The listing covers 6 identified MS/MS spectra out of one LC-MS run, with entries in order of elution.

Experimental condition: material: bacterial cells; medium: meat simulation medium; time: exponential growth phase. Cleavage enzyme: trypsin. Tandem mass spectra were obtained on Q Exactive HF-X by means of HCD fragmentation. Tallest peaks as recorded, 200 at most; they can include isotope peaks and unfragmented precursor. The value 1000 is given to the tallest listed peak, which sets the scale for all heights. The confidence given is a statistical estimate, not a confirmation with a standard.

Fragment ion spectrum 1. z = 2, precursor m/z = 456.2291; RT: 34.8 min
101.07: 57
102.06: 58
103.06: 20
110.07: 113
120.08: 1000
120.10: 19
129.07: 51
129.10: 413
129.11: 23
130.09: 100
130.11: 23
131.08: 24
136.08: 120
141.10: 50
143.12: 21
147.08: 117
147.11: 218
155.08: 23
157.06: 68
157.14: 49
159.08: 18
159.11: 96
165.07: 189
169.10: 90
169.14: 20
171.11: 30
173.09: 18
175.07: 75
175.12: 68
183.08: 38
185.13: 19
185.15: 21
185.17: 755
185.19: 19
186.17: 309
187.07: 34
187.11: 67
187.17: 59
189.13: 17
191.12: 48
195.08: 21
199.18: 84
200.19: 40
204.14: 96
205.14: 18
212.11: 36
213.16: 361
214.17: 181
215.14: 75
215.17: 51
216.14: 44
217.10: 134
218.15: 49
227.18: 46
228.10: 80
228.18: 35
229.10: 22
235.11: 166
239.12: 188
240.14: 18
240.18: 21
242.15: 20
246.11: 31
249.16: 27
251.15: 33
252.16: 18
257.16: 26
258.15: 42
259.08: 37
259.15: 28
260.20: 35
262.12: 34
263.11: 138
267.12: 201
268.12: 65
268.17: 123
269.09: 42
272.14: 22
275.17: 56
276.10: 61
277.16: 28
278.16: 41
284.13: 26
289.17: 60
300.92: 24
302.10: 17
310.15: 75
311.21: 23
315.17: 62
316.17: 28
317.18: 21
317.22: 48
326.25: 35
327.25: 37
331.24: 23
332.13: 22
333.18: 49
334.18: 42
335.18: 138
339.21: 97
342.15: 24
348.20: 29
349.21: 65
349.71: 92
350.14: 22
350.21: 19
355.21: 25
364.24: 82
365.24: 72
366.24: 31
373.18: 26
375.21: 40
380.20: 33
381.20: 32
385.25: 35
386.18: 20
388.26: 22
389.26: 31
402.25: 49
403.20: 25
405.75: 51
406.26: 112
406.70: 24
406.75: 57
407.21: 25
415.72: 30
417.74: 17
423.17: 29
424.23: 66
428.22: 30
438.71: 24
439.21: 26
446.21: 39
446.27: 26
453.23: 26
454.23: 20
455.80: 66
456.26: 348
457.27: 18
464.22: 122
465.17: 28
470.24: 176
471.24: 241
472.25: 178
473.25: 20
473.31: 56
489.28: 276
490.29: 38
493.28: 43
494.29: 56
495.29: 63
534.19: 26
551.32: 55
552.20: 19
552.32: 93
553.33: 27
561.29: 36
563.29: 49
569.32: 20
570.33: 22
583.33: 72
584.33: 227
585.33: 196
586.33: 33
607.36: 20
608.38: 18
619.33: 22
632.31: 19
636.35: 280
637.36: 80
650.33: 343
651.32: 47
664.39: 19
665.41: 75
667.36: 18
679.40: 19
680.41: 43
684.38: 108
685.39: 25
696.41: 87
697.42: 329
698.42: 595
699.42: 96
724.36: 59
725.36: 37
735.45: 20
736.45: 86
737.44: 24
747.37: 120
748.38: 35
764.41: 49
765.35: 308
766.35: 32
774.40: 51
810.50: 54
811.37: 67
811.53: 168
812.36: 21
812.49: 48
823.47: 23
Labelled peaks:
ion	m/z
immonium F	120.08
y(5)+	636.35
y(4)+	489.28
y(5)+ isotope	637.36
y(1)+	175.12
prec-CH4SO++	424.23
b(2)+	276.10
y(2)+	289.17
immonium Q	101.07
y(6)+	764.41
y(3)+	402.25
b(4)-CH4SO+	446.21
y(4)+ isotope	490.29
b(2)-NH3+	259.08
b(2)-CH4SO+	212.11
b(3)+	423.17
immonium R	129.11
y(2)-NH3+	272.14
y(5)-NH3+	619.33
Likeliest peptide: M[+15.9949]QFSINR
Estimated probability: 99%
Not ruled out: nothing close
Calculated mass: 910.4331 Da
Likely also present: SSALYIQK [z=2] - y(1)+ 147.11, b(2)+ 175.07, b(3)+ 246.11, y(2)+ 275.17, y(3)+ 388.26, y(4)+ 551.32, y(6)+ 735.45

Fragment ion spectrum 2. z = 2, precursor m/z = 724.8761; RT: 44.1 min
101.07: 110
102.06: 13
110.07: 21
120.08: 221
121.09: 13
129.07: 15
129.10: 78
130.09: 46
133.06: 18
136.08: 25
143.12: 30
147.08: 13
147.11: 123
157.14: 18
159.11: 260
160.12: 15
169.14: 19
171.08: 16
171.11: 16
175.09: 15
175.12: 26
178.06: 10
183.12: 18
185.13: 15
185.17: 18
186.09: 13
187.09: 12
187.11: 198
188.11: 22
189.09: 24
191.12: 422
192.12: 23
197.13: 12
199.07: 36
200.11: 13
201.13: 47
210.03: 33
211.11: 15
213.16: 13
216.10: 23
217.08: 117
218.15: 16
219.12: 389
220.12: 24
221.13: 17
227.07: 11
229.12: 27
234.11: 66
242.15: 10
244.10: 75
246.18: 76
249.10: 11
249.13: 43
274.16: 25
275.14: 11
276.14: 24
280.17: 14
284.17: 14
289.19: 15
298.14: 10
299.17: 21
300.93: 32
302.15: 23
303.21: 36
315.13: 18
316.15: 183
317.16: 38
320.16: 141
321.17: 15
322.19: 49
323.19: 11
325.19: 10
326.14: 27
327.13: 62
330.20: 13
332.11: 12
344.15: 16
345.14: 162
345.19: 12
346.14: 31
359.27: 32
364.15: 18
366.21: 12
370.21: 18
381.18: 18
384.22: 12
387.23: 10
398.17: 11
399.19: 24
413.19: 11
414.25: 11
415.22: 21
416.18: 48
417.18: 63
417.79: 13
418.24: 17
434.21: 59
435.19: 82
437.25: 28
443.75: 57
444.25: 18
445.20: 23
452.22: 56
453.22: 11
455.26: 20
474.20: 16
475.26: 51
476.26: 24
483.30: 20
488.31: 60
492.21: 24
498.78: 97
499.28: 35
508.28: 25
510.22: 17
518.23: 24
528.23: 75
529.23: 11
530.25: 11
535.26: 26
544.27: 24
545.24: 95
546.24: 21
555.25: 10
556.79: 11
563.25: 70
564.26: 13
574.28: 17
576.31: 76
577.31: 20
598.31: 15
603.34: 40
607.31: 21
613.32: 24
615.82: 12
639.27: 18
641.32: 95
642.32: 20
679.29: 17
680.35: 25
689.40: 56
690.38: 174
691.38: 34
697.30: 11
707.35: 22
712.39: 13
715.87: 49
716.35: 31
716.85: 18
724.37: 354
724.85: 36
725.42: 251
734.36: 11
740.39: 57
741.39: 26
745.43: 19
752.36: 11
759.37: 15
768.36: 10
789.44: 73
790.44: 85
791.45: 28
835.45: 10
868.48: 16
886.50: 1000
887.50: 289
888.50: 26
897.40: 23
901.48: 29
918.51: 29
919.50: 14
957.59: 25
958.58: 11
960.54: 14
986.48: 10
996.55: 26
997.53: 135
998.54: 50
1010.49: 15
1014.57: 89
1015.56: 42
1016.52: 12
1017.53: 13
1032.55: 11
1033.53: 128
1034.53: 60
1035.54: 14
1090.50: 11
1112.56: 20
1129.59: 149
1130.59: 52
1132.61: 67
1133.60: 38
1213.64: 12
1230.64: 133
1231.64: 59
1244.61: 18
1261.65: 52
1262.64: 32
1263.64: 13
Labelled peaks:
ion	m/z
y(8)+	886.50
a(2)+	191.12
b(2)+	219.12
y(8)+ isotope	887.50
internal VS-CO	159.11
immonium F	120.08
internal VS	187.11
y(6)+	690.38
internal TDQ	345.14
y(10)+	1129.59
b(3)+	320.16
y(9)-NH3+	997.53
y(11)+	1230.64
y(1)+	147.11
internal TD	217.08
immonium Q	101.07
y(9)-H2O++	498.78
b(5)-H2O+	545.24
internal PVSDEI	641.32
y(9)+	1014.57
b(4)+	435.19
y(1)-H2O+	129.10
y(2)+	246.18
internal DQ	244.10
y(7)+	789.44
b(5)+	563.25
b(4)-H2O+	417.18
internal TDQ-H2O	327.13
y(4)+	488.31
y(11)+ isotope	1231.64
y(8)++	443.75
y(10)+ isotope	1130.59
y(9)-NH3+ isotope	998.54
prec-H2O++	715.87
y(1)-NH3+	130.09
internal FT	249.13
y(9)+ isotope	1015.56
y(5)+	603.34
internal TD-H2O	199.07
y(9)-H2O++ isotope	499.28
y(6)+ isotope	691.38
y(3)+	359.27
internal FTD-H2O	346.14
y(9)-H2O+	996.55
a(5)+	535.26
y(8)+ 2nd isotope	888.50
y(12)-H2O++	680.35
internal FTDQ	492.21
b(2)+ isotope	220.12
internal TD-CO	189.09
internal PVSD	399.19
a(2)+ isotope	192.12
internal SDEI	445.20
b(3)-H2O+	302.15
internal DQ-CO	216.10
internal VS isotope	188.11
b(5)-H2O+ isotope	546.24
y(11)-NH3++	607.31
y(10)-NH3+	1112.56
internal PVSDEI isotope	642.32
internal PV-CO	169.14
internal FTD	364.15
y(8)++ isotope	444.25
internal IV-CO	185.17
internal FT-CO	221.13
y(8)-H2O+	868.48
internal VS-CO isotope	160.12
b(7)+	759.37
b(3)+ isotope	321.17
internal PVS	284.17
internal IV	213.16
immonium E	102.06
b(5)+ isotope	564.26
immonium F isotope	121.09
internal SDE	332.11
y(11)++	615.82
internal PV	197.13
y(10)-NH3++	556.79
internal QPV	325.19
Likeliest peptide: AFTDQPVSDEIVK
Estimated probability: 99%
Not ruled out: nothing close
Calculated mass: 1447.7195 Da

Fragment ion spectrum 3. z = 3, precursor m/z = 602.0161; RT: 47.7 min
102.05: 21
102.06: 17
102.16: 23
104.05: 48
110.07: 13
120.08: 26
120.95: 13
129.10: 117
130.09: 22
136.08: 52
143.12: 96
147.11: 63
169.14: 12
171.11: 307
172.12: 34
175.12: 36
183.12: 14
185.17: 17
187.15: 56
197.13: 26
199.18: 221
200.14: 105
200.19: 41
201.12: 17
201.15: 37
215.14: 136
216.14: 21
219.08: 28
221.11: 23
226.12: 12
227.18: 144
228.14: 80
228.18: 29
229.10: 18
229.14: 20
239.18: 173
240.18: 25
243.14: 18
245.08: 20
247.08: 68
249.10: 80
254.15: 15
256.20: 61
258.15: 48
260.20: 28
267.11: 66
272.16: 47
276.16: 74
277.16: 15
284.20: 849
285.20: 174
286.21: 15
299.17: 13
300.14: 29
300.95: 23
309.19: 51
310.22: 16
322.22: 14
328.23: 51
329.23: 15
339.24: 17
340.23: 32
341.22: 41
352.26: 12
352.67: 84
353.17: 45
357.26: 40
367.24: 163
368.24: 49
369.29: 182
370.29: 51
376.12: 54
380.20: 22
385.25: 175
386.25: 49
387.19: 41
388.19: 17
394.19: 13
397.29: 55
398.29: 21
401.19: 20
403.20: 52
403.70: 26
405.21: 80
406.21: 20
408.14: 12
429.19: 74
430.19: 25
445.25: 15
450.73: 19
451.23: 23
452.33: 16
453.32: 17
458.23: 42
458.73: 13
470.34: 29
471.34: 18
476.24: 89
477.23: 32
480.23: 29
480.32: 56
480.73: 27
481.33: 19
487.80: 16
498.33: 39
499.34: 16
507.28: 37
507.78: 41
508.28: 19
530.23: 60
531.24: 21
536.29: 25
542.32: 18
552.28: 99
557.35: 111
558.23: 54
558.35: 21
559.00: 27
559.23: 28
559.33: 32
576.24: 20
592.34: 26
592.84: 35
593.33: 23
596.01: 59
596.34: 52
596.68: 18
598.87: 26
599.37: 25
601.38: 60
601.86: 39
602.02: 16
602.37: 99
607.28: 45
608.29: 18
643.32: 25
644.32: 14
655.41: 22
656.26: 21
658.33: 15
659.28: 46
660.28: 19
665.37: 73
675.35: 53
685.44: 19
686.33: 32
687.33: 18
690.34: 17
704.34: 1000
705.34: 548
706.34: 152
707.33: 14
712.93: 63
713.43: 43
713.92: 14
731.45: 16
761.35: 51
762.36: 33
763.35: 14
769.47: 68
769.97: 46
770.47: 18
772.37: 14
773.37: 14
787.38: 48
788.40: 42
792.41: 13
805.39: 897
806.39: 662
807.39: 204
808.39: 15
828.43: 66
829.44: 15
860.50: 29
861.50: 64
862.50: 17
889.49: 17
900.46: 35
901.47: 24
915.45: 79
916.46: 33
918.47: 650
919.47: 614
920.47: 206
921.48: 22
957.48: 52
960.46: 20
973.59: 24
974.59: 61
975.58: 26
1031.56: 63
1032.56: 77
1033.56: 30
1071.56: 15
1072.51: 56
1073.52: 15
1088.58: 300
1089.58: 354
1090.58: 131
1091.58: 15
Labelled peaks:
ion	m/z
y(5)+	557.35
b(2)-H2O+	249.10
y(14)++	769.47
b(2)+	267.11
y(13)++	712.93
prec-H2O+++	596.01
prec-H2O+++ isotope	596.34
y(14)++ isotope	769.97
y(13)++ isotope	713.43
y(1)+	175.12
y(15)+++ isotope	559.33
y(15)+++	559.00
y(11)++	598.87
y(11)++ isotope	599.37
y(12)++	655.41
b(3)+	380.20
y(5)+ isotope	558.35
y(6)+	685.44
y(14)++ 2nd isotope	770.47
y(10)++	542.32
prec-H2O+++ 2nd isotope	596.68
a(1)+	102.06
prec+++	602.02
y(13)++ 2nd isotope	713.92
immonium H	110.07
Likeliest peptide: EHLDILNNGLKPLATR
Estimated probability: 90%
Not ruled out: nothing close
Calculated mass: 1803.0003 Da
Likely also present: MDEYIFTER [z=2] - b(2)+ 247.08, b(3)+ 376.12, y(4)+ 552.28, y(5)+ 665.37, y(7)+ 957.48, y(8)+ 1072.51

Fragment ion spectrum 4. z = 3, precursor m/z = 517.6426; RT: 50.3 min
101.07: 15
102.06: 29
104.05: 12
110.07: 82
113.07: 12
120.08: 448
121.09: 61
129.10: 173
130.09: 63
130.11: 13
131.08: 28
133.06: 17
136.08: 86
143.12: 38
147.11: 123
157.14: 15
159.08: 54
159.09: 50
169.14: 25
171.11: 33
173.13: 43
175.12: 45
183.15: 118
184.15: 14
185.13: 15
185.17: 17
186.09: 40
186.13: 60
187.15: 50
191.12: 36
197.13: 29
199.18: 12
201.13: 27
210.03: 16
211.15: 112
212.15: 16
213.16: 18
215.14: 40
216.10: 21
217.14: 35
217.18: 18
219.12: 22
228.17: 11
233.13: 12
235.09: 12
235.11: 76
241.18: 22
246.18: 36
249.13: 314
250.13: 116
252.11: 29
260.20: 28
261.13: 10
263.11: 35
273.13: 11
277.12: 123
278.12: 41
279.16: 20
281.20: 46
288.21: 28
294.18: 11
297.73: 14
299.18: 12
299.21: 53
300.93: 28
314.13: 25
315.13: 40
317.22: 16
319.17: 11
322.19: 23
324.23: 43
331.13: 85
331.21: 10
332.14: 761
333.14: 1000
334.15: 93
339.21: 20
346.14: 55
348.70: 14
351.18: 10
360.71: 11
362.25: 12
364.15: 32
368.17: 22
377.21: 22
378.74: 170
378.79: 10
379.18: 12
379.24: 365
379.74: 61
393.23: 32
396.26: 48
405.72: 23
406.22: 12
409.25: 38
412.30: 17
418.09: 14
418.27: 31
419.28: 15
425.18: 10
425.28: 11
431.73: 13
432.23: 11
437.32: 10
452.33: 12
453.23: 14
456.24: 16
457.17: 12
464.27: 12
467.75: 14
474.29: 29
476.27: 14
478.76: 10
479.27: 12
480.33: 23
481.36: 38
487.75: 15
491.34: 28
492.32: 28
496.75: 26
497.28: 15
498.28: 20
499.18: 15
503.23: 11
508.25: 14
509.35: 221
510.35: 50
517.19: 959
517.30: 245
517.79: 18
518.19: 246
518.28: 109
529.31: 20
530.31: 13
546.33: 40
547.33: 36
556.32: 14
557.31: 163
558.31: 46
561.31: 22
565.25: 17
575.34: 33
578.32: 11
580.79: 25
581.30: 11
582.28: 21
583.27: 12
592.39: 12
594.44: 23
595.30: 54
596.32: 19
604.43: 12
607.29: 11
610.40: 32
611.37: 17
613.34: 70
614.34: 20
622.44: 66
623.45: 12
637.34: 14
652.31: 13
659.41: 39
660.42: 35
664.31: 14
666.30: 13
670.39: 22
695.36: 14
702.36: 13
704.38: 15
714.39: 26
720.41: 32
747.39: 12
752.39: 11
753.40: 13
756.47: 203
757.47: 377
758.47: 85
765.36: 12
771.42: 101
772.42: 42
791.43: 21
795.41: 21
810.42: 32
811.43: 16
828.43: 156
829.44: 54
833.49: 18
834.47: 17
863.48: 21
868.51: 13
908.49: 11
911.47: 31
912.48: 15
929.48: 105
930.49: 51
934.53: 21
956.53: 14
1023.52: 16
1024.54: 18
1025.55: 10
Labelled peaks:
ion	m/z
immonium F	120.08
b(4)-NH3+	379.24
b(5)+	509.35
y(1)-H2O+	129.10
y(8)+	828.43
y(1)+	147.11
y(9)+	929.48
immonium Y	136.08
y(5)+	613.34
b(6)+	622.44
y(1)-NH3+	130.09
immonium F isotope	121.09
b(2)+	186.13
y(8)+ isotope	829.44
b(3)+	299.21
y(9)+ isotope	930.49
b(5)+ isotope	510.35
b(4)+	396.26
b(3)-H2O+	281.20
internal LPI	324.23
a(5)+	481.36
y(3)+	409.25
y(2)+	246.18
y(8)-H2O+	810.42
y(9)-H2O+	911.47
b(5)-NH3+	492.32
b(5)-H2O+	491.34
y(6)+	714.39
y(8)-H2O++	405.72
a(6)+	594.44
y(7)-H2O++	377.21
internal GFY	368.17
internal TGG	216.10
y(5)+ isotope	614.34
y(5)-NH3+	596.32
y(8)-H2O+ isotope	811.43
y(9)-H2O++	456.24
y(9)-H2O+ isotope	912.48
y(4)+	556.32
y(7)-H2O+	753.40
y(1)-H2O+ isotope	130.11
b(6)+ isotope	623.45
b(7)++	362.25
b(6)-H2O+	604.43
internal KLPI	452.33
y(8)-H2O++ isotope	406.22
y(2)-H2O+	228.17
internal PIIT	425.28
internal LPII	437.32
Likeliest peptide: GKLPIITGGTGFYVK
Estimated probability: 99%
Not ruled out: nothing close
Calculated mass: 1549.8868 Da

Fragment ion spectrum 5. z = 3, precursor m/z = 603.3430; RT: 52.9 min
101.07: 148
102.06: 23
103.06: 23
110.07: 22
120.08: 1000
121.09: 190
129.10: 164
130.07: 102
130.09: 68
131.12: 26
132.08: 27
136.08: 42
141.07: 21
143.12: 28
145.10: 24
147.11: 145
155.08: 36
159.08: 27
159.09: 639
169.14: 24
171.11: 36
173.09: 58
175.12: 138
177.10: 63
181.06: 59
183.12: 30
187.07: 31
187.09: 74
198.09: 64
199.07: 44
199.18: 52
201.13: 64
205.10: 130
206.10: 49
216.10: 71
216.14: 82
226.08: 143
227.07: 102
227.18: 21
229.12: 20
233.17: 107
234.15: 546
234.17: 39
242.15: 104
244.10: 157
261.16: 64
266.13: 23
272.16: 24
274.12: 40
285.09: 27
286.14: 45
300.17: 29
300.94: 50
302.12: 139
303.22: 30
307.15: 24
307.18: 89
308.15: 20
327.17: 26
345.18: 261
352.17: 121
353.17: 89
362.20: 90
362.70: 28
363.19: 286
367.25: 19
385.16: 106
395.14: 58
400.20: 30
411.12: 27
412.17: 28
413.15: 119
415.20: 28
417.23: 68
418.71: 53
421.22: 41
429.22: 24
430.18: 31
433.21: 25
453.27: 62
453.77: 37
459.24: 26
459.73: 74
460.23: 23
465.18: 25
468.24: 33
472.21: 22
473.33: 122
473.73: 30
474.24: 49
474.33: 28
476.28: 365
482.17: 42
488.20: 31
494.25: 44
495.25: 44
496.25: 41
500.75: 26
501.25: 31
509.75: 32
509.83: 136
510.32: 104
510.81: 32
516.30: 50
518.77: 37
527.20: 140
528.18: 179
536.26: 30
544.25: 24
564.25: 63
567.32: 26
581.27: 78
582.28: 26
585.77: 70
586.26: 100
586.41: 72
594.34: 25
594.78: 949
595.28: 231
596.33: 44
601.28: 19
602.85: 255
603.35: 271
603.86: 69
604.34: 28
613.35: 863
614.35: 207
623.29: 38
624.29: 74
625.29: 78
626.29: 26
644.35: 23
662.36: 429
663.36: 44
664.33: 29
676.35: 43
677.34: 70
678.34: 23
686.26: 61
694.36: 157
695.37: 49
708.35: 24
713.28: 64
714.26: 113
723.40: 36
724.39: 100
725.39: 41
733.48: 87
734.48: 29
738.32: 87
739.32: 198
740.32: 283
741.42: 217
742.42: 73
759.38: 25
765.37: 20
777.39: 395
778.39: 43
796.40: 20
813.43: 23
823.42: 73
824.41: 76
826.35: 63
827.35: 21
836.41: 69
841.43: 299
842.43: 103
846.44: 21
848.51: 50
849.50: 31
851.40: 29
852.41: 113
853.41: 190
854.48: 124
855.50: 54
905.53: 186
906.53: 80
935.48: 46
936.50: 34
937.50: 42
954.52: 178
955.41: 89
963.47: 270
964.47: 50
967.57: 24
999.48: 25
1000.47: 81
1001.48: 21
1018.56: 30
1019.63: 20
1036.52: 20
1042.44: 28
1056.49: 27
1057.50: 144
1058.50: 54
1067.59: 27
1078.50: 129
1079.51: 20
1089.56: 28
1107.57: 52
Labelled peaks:
ion	m/z
immonium F	120.08
y(5)+	613.35
b(7)+	841.43
y(5)+ isotope	614.35
immonium F isotope	121.09
b(8)+	954.52
b(6)+	694.36
a(1)+	101.07
y(1)+	175.12
b(7)+ isotope	842.43
y(6)-NH3+	724.39
y(5)++	307.18
b(5)+	581.27
b(7)-H2O+	823.42
b(6)-NH3+	677.34
y(3)+	417.23
b(5)-NH3+	564.25
y(4)+	516.30
b(6)+ isotope	695.37
y(5)-NH3+	596.33
b(6)-H2O+	676.35
b(8)-NH3+	937.50
b(7)++	421.22
y(6)-NH3+ isotope	725.39
b(8)-H2O+	936.50
y(3)-NH3+	400.20
b(9)+	1067.59
b(5)+ isotope	582.28
b(4)-NH3+	465.18
b(2)+	266.13
b(6)-NH3+ isotope	678.34
immonium H	110.07
Likeliest peptide: QHTDVLFIIQPVNQR
Estimated probability: 99%
Not ruled out: nothing close
Calculated mass: 1806.9741 Da
Likely also present: QDWDWLESK [z=2] - y(1)+ 147.11, y(2)+ 234.15, b(2)+ 244.10, y(3)+ 363.19, b(3)+ 430.18, y(4)+ 476.28, y(5)+ 662.36, y(6)+ 777.39, y(7)+ 963.47, y(8)+ 1078.50

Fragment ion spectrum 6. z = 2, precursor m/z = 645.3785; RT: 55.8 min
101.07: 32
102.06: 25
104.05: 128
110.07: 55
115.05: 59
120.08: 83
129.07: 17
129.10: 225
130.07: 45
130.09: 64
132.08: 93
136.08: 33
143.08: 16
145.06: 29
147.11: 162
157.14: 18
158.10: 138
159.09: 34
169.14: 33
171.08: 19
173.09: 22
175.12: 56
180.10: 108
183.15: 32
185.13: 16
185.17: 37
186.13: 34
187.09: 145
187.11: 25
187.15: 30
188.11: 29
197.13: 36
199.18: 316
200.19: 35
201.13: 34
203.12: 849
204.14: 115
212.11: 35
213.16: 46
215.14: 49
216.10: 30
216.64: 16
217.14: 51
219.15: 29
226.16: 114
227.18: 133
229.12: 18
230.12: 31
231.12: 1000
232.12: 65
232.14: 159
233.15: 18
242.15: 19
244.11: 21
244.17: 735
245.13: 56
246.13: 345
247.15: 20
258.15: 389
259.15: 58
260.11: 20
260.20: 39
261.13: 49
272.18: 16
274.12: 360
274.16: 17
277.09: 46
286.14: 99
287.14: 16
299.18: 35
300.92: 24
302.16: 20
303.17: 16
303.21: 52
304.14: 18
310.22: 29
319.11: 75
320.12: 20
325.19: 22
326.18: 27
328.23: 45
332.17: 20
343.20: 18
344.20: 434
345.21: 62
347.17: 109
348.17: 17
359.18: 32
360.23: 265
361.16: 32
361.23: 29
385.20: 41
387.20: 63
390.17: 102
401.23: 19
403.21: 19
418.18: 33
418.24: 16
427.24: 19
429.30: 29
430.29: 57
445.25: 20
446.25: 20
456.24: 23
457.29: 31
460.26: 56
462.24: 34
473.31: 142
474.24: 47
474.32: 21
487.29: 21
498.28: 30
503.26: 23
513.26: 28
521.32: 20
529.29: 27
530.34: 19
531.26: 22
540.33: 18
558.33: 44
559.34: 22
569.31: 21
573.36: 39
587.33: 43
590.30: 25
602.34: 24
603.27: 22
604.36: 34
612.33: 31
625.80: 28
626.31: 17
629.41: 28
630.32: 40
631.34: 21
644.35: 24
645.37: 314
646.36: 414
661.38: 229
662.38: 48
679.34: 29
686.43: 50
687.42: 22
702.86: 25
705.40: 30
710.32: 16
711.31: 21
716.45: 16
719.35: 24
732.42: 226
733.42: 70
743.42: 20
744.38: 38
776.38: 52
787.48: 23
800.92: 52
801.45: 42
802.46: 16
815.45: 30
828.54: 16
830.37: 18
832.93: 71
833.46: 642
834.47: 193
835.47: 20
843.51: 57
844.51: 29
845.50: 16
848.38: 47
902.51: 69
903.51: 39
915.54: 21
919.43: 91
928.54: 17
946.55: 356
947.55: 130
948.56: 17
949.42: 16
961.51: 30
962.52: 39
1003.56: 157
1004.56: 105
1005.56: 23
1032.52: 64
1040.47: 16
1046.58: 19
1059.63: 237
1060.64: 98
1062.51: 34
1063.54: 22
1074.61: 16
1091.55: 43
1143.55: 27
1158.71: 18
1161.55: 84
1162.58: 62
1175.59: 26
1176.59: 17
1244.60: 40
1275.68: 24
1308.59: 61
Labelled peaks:
ion	m/z
b(2)+	231.12
a(2)+	203.12
y(9)+	833.46
b(3)+	344.20
y(10)+	946.55
internal II-CO	199.18
y(4)+	360.23
y(11)+	1059.63
y(7)+	661.38
y(8)+	732.42
y(1)-H2O+	129.10
y(9)+ isotope	834.47
y(1)+	147.11
y(5)+	473.31
internal II	227.18
y(10)+ isotope	947.55
immonium M	104.05
y(2)+	204.14
y(11)+ isotope	1060.64
y(8)+ isotope	733.42
b(2)+ isotope	232.12
y(1)-NH3+	130.09
b(3)+ isotope	345.21
internal MI	245.13
internal MI-CO	217.14
internal IT	215.14
y(7)+ isotope	662.38
internal VI	213.16
internal IIT	328.23
b(5)+	558.33
y(6)-NH3+	587.33
internal VI-CO	185.17
internal IT-H2O	197.13
internal TAG-H2O	212.11
internal II-CO isotope	200.19
y(6)+	604.36
y(2)-H2O+	186.13
internal AG-CO	101.07
internal TAGM	361.16
b(4)+	457.29
internal TAG	230.12
internal IT-CO	187.15
y(9)-H2O+	815.45
y(4)+ isotope	361.23
internal IIT-H2O	310.22
a(4)+	429.30
y(2)-NH3+	187.11
internal TA	173.09
b(5)+ isotope	559.34
y(5)+ isotope	474.32
internal GMI	302.16
internal AGM	260.11
y(11)-H2O++	521.32
y(9)+ 2nd isotope	835.47
internal MIGV	401.23
a(5)+	530.34
b(5)-H2O+	540.33
y(4)-NH3+	343.20
y(12)+	1158.71
y(10)+ 2nd isotope	948.56
internal AG	129.07
y(10)-H2O+	928.54
Likeliest peptide: MVIITAGMIGVGK
Estimated probability: 99%
Not ruled out: nothing close
Calculated mass: 1288.7247 Da